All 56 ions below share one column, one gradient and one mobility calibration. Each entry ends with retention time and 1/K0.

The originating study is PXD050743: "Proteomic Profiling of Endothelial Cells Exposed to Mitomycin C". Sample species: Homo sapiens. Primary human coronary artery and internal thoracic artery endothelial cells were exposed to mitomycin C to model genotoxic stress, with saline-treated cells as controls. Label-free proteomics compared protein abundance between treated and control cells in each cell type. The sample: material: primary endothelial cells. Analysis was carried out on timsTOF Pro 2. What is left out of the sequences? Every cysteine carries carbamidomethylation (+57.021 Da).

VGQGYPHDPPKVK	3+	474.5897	9.8	0.759
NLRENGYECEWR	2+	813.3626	16.3	1.034
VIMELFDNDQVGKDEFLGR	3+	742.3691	51.8	0.947
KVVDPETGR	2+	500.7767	7.0	0.822
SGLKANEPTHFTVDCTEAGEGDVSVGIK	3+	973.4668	30.0	1.019
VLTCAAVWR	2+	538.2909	27.7	0.873
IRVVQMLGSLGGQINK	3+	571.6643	44.0	0.866
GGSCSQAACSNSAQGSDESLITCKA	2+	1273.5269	18.3	1.266
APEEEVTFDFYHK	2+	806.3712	33.2	1.099
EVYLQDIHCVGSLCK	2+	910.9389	32.8	1.182
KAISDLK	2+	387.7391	7.8	0.759
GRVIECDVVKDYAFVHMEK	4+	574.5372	32.7	0.853
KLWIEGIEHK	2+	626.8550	24.7	0.957
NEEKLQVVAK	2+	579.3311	11.2	0.949
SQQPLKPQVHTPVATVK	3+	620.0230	17.3	0.906
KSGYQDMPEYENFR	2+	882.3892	22.4	1.085
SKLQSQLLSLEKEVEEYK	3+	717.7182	48.8	0.987
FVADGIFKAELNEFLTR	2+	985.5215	59.7	1.253
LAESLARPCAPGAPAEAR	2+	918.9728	19.3	1.206
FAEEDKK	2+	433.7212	5.3	0.774
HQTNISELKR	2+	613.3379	7.9	0.939
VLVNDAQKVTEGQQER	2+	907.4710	14.3	1.121
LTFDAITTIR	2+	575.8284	43.0	0.889
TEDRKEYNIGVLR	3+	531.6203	18.2	0.825
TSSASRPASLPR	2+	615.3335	9.0	0.959
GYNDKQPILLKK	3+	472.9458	14.0	0.767
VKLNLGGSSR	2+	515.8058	13.4	0.875
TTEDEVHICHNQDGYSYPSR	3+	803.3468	15.3	0.979
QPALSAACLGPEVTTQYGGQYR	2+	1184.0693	37.9	1.272
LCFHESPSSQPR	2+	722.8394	12.5	0.990
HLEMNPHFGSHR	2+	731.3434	12.1	1.022
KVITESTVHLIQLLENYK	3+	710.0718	52.8	0.906
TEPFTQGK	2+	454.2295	10.4	0.780
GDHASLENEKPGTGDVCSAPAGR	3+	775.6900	11.9	0.910
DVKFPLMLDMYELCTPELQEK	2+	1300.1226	61.0	1.389
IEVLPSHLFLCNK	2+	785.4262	45.2	1.078
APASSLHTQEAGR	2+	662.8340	7.3	0.956
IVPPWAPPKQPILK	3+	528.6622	40.1	0.779
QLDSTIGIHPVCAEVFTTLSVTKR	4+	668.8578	50.2	0.952
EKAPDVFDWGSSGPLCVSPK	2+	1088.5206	48.4	1.251
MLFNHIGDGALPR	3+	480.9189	35.1	0.818
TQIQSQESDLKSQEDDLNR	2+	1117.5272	16.3	1.222
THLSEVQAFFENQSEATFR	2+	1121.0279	46.9	1.241
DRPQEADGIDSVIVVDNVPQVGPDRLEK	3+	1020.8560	44.5	1.114
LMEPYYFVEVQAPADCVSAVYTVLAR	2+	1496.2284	61.9	1.492
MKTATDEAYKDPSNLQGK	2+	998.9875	11.6	1.147
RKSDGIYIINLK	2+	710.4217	28.2	1.032
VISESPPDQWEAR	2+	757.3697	22.9	1.016
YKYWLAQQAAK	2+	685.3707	21.1	1.001
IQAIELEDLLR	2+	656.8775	55.6	0.986
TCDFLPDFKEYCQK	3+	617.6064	37.5	0.901
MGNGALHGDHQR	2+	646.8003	5.8	0.985
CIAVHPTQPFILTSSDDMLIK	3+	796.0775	52.4	1.065
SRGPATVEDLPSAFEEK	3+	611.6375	31.8	0.786
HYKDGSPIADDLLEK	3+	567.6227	25.5	0.841
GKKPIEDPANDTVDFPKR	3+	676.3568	16.3	0.922